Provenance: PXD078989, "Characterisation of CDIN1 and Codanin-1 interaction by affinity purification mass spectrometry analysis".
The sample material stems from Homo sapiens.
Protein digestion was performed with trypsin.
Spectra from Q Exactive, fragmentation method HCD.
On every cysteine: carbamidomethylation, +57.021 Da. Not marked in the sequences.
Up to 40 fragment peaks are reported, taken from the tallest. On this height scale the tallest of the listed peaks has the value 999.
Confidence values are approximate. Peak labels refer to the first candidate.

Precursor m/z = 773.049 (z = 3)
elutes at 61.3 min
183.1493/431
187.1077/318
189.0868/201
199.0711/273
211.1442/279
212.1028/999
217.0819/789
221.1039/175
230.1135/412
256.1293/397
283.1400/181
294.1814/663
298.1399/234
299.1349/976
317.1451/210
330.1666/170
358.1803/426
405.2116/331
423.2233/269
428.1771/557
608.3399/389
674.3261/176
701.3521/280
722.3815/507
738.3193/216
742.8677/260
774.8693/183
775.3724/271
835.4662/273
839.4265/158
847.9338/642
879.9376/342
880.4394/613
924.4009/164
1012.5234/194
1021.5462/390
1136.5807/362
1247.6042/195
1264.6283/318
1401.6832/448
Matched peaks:
294.1814	y2
423.2233	y3
608.3399	y5
722.3815	y6
835.4662	y7
1021.5462	y8
1136.5807	y9
1264.6283	y10
1401.6832	y11
701.3521	y11++
774.8693	y12++
879.9376	y14++
230.1135	b2
317.1451	b3
405.2116	y3-H2O
1247.6042	y10-NH3
742.8677	y12-CH4SO++
847.9338	y14-CH4SO++
212.1028	b2-H2O
299.1349	b3-H2O
428.1771	b4-H2O
183.1493	internal-LP-CO
187.1077	internal-VS
189.0868	internal-SE-CO
199.0711	internal-SE-H2O
211.1442	internal-LP
217.0819	internal-SE
330.1666	internal-SEL
358.1803	internal-PIM[Oxidation]
738.3193	internal-PIM[Oxidation]HQD
775.3724	y12++ 13C
880.4394	y14++ 13C
First choice: [Carbamyl]-SVSELPIM[Oxidation]HQDWLNGKEFK
How sure: high
Competing matches: nothing close
Intensity explained: 89%; Bonds covered: 13 of 18; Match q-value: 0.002; Stretches of unproven order: S1-V2, E4-L5, P6-I7, G15-K16, F18-K19